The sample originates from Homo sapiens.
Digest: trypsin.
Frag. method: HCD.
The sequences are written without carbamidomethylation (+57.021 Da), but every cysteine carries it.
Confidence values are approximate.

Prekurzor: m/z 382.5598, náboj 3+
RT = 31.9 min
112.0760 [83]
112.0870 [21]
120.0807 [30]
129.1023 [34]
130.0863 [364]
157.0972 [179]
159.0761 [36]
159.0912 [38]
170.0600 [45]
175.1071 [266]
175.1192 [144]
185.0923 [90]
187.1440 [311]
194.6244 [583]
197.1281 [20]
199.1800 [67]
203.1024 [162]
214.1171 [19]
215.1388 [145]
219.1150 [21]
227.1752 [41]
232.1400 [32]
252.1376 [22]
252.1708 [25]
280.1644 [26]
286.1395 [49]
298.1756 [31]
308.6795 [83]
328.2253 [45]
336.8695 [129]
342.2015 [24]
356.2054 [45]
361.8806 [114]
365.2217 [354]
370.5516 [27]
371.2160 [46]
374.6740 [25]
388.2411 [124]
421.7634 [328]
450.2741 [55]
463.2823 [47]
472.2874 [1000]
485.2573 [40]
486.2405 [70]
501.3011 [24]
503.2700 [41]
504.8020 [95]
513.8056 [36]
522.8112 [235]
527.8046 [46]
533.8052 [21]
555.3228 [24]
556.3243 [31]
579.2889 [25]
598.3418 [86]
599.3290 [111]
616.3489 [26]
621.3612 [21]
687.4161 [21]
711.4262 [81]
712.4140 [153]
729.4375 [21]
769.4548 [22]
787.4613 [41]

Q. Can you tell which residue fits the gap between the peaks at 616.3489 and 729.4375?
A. Taking the difference yields 113.0886, in agreement with leucine or isoleucine (L/I), residue mass 113.0841.

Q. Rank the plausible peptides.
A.
1) TTTILLDGRR | 99%

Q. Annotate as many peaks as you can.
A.
175.1192,y1 +R
388.2411,y3 +GR
194.6244,y3++
503.2700,y4 +D
252.1376,y4++
616.3489,y5 +L
308.6795,y5++
729.4375,y6 +L
365.2217,y6++
421.7634,y7++ +I
472.2874,y8++ +T
522.8112,y9++ +T
203.1024,b2 +TT
371.2160,y3-NH3
485.2573,y4-H2O
486.2405,y4-NH3
598.3418,y5-H2O
599.3290,y5-NH3
711.4262,y6-H2O
712.4140,y6-NH3
463.2823,y8-H2O++
513.8056,y9-H2O++
185.0923,b2-H2O
286.1395,b3-H2O
175.1071,a2
187.1440,int(TI-CO)
197.1281,int(TI-H2O)
199.1800,int(IL-CO)
215.1388,int(TI)
227.1752,int(IL)
328.2253,int(TIL)
342.2015,int(LLD)
112.0870,immonium R-NH3

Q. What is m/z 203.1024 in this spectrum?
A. At m/z 203.1024 the ion is b2, which denotes the first 2 residues (TT), charge 1+.